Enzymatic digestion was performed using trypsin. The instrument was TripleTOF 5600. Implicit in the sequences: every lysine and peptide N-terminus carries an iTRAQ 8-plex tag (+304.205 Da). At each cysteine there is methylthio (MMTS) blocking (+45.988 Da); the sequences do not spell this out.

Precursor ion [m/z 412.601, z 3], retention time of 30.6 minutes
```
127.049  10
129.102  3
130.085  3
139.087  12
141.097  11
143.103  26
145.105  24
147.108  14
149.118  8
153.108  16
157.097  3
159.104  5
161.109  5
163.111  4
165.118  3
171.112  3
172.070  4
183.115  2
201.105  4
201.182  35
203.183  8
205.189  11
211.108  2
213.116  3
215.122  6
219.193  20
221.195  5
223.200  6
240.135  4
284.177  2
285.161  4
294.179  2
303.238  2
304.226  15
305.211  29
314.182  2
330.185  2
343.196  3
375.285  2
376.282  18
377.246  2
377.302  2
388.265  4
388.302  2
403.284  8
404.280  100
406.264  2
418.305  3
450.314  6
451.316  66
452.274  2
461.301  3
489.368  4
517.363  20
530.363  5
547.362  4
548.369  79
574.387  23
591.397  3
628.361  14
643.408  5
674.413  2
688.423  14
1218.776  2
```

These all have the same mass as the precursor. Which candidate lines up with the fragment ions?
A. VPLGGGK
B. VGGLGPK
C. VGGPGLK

Answer: B

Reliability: 0.85
Annotated peaks: 305.211 -> cleaved tag; 376.282 -> a1; 404.280 -> b1; 451.316 -> y1; 461.301 -> b2; 548.369 -> y2; 688.423 -> b5